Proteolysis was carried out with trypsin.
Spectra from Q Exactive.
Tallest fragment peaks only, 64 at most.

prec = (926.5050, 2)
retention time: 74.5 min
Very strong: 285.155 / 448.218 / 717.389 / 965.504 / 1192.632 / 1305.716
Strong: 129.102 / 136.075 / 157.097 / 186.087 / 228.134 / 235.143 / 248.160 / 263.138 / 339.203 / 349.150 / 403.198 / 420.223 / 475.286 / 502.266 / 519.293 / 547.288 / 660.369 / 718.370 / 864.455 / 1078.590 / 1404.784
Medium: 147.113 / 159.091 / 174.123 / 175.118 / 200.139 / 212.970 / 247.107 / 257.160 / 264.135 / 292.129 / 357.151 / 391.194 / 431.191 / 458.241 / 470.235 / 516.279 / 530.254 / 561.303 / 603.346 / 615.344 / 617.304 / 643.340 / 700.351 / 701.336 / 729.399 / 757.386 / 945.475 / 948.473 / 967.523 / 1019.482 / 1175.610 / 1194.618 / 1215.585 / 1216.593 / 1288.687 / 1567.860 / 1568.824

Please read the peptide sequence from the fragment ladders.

The precursor's neutral mass is 1850.995 Da, given m/z 926.5050 and charge 2+.

In the y series, reading runs from the C-terminus and begins at water plus a proton (19.018):
y1 147.113: +128.095 = K
y2 248.160: +101.047 = T
y4 475.286: +227.126 = a gap (could be A + R, or L/I + N, or Q + V, in either order)
y5 603.346: +128.060 = Q
y 717.389: +114.043 = maybe N, or G + G
y 864.455: +147.066 = F
y 965.504: +101.049 = T
y 1078.590: +113.086 = L/I
y 1305.716: +227.126 = a gap (could be A + R, or L/I + N, or Q + V, in either order)
y 1404.784: +99.068 = V
y 1567.860: +163.076 = Y
Subtracting the last y ion from MH+: 284.14 = a gap (could be F + H, or Q + R, in either order)

b ladder, read from the N-terminal end, beginning with a proton (1.007):
b 157.097: +156.090 = a gap (could be R, or G + V, in either order)
b 285.155: +128.058 = Q
b 448.218: +163.063 = Y
b 547.288: +99.070 = V
b 660.369: +113.081 = L/I
b 1192.632: +532.263 = an unresolved gap

From b 660.369, y 1078.590 and the neutral mass: 114.05 = N
From b 1192.632, y 717.389 and the neutral mass: 57.01 = G
From b 1192.632, y 603.346 and the neutral mass: 57.03 = G

Combined: <gap 156.090>QYVLNLTFGGQ<gap 227.126>TK. These steps give only the mass of each gap. Leu and Ile weigh the same, so both are written L.

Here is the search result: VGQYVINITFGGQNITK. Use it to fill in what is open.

VG accounts for the 156.090 gap (calc. 156.090).
NI accounts for the 227.126 gap (calc. 227.127).
Total: 1850.989 Da calculated, 1850.995 Da from the precursor.

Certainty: 99%
Ion assignments:
a2: 129.102
imm. Y: 136.075
y1: 147.113
b2: 157.097
int. GQ: 186.087
int. IN-CO: 200.139
int. IN: 228.134
int. YV-CO: 235.143
y2: 248.160
a3: 257.160
int. YV: 263.138
int. QY-CO: 264.135
b3: 285.155
int. QY: 292.129
int. GQY: 349.150
int. GGQN: 357.151
int. QYV: 391.194
a4: 420.223
b4-NH3: 431.191
b4: 448.218
y4: 475.286
a5: 519.293
b5: 547.288
y5: 603.346
b6-NH3: 643.340
b6: 660.369
y7: 717.389
b7-NH3: 757.386
y8: 864.455
y9-NH3: 948.473
y9: 965.504
y10: 1078.590
b11-NH3: 1175.610
b11: 1192.632
y12-NH3: 1288.687
y12: 1305.716
y13: 1404.784
y14: 1567.860